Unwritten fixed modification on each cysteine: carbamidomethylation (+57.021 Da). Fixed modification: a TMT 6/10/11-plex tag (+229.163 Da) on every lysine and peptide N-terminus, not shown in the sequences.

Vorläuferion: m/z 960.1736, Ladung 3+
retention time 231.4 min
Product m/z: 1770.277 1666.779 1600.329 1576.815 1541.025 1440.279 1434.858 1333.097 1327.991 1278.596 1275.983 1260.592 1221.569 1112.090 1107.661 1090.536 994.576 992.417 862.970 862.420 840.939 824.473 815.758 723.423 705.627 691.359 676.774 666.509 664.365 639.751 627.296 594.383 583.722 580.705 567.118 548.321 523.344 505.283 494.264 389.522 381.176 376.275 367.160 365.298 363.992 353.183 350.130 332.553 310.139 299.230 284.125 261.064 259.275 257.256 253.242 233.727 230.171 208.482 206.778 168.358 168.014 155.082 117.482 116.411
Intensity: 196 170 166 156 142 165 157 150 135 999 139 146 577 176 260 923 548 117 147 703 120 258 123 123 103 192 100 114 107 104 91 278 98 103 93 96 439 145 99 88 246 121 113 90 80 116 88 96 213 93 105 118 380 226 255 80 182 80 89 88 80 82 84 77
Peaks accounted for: 376.275 y1 | 523.344 y2 | 594.383 y3 | 723.423 y4 | 824.473 y5 | 994.576 y7 | 1107.661 y8 | 505.283 b3 | 691.359 b4 | 862.420 b6 | 1090.536 b8 | 1221.569 b9 | 1278.596 b10 | 1260.592 b10-H2O | 155.082 GP internal | 284.125 PDA internal | 310.139 PPD internal | 367.160 GPPD internal | 381.176 PPDA internal | 494.264 PPDAI internal | 230.171 cleaved tag
Best candidate: SSTWGNVEMGPPDAILGLTEAFK (prob. 99%)
Mods: only the fixed ones
Chemical formula: C124[13C]8H206N28[15N]2O39S
Theoretical neutral mass: 2877.4988 Da
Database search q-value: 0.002
Protein: Aspartate aminotransferase (MGAL_10B071831, A0A8B6G9A0)
Residues: 28-50
Protein's organism: Mytilus galloprovincialis
Neutral mass: 2877.499 Da
Stretches of unproven order: S1-T3, G5-N6, V7-E8, P11-I15, G17-L18

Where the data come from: Species sampled: Mytilus galloprovincialis. Conditions of this sample: run type: fraction series; material: gills; mixed conditions: control, solvent control (acetone) and TDCPP 10 µg/L at 7 and 28 days; extract: high pH reversed-phase peptide fraction; fraction: fraction 6. The peptides come from proteins digested with trypsin. Source instrument: LTQ Orbitrap Elite.